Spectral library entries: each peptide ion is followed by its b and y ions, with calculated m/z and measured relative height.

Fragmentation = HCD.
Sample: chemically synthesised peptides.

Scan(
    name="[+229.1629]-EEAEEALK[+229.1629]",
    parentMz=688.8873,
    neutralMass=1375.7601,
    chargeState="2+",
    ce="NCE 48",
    mz=[359.21, 376.28, 488.26, 489.36, 559.29, 560.40, 688.34, 689.44, 817.38, 888.41, 1001.50, 1018.56],
    ab=[100, 78, 91, 24, 41, 21, 57, 6, 55, 20, 4, 2],
    ann=["b1", "y1", "b2", "y2", "b3", "y3", "b4", "y4", "b5", "b6", "b7", "y7"]
)

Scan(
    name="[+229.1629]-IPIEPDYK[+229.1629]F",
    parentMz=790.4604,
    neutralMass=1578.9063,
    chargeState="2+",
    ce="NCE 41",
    mz=[343.25, 440.31, 523.34, 553.39, 682.43, 686.41, 801.43, 894.51, 898.49, 1027.53, 1140.61, 1237.67],
    ab=[85, 9, 29, 8, 15, 86, 13, 7, 100, 18, 6, 45],
    ann=["b1", "b2", "y2", "b3", "b4", "y3", "y4", "b6", "y5", "y6", "y7", "y8"]
)

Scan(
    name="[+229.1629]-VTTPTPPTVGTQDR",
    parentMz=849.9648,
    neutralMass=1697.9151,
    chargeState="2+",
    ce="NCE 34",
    mz=[175.12, 290.15, 329.24, 418.20, 430.29, 437.22, 485.75, 519.25, 531.33, 536.28, 576.27, 584.80, 635.33, 675.34, 729.43, 776.39, 873.44, 970.50, 1024.59, 1071.54, 1123.66, 1168.60, 1180.68, 1269.64, 1281.73, 1370.69, 1524.81],
    ab=[56, 3, 100, 3, 66, 2, 20, 3, 86, 1, 11, 2, 1, 5, 55, 2, 10, 42, 5, 4, 5, 62, 2, 12, 1, 33, 5],
    ann=["y1", "y2", "b1", "y3", "b2", "y8²⁺", "y9²⁺", "y4", "b3", "y10²⁺", "y5", "y11²⁺", "y12²⁺", "y6", "b5", "y7", "y8", "y9", "b8", "y10", "b9", "y11", "b10", "y12", "b11", "y13", "b13"]
)

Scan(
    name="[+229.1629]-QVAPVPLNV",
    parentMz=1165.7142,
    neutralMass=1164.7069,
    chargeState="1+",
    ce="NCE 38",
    mz=[232.13, 358.23, 442.27, 457.30, 528.33, 625.39, 724.46],
    ab=[15, 100, 18, 76, 88, 18, 13],
    ann=["y2", "b1", "y4", "b2", "b3", "b4", "b5"]
)

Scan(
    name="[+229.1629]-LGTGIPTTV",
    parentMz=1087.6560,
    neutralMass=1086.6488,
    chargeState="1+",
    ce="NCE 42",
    mz=[219.13, 320.18, 343.25, 400.28, 417.23, 501.32, 558.34, 671.43],
    ab=[7, 1, 34, 31, 3, 57, 100, 8],
    ann=["y2", "y3", "b1", "b2", "y4", "b3", "b4", "b5"]
)

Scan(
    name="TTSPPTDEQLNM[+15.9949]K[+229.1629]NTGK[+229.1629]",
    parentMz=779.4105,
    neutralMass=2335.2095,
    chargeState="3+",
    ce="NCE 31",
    mz=[203.10, 376.28, 433.30, 503.33, 534.34, 576.84, 633.87, 648.39, 690.41, 754.44, 818.96, 876.47, 927.00, 975.52, 1024.05, 1067.56],
    ab=[3, 7, 10, 7, 7, 10, 17, 7, 14, 17, 21, 14, 14, 100, 34, 21],
    ann=["b2", "y1", "y2", "y5²⁺", "y3", "y6²⁺", "y7²⁺", "y4", "y8²⁺", "y9²⁺", "y10²⁺", "y11²⁺", "y12²⁺", "y13²⁺", "y14²⁺", "y15²⁺"]
)

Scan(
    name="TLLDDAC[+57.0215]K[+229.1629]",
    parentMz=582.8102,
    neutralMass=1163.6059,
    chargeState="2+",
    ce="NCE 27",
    mz=[215.14, 328.22, 361.69, 376.28, 419.20, 443.25, 475.74, 532.29, 536.31, 558.28, 607.34, 629.31, 722.37, 837.40, 950.48],
    ab=[100, 15, 5, 38, 4, 8, 58, 7, 74, 6, 37, 4, 30, 53, 29],
    ann=["b2", "b3", "y4²⁺", "y1", "y5²⁺", "b4", "y6²⁺", "y7²⁺", "y2", "b5", "y3", "b6", "y4", "y5", "y6"]
)

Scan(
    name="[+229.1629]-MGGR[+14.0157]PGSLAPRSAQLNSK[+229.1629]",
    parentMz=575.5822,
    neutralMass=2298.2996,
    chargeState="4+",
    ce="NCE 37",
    mz=[323.19, 361.21, 376.28, 418.23, 441.92, 443.74, 463.31, 475.25, 494.61, 535.80, 537.30, 552.32, 566.84, 574.99, 577.35, 615.36, 647.04, 650.88, 690.43, 707.42, 750.94, 779.45, 827.98, 889.53, 976.56],
    ab=[75, 13, 23, 6, 9, 5, 45, 13, 6, 54, 16, 16, 6, 100, 77, 30, 14, 21, 28, 24, 11, 24, 75, 11, 12],
    ann=["b4²⁺", "b1", "y1", "b2", "b11³⁺", "b7²⁺", "y2", "b3", "b13³⁺", "b9²⁺", "b14³⁺", "y14³⁺", "y8²⁺", "b15³⁺", "y3", "y9²⁺", "y17³⁺", "y10²⁺", "y4", "y11²⁺", "y12²⁺", "y13²⁺", "y14²⁺", "y6", "y7"]
)

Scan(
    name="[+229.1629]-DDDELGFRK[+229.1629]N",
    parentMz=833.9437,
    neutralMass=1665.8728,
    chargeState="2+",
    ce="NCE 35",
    mz=[133.06, 345.20, 460.22, 490.32, 546.82, 575.25, 604.34, 661.85, 704.29, 767.92, 963.59, 1092.64, 1177.57, 1207.66, 1322.69],
    ab=[10, 100, 45, 21, 26, 51, 15, 28, 18, 23, 9, 24, 9, 12, 12],
    ann=["y1", "b1", "b2", "y2", "y7²⁺", "b3", "y8²⁺", "y9²⁺", "b4", "b9²⁺", "y6", "y7", "b8", "y8", "y9"]
)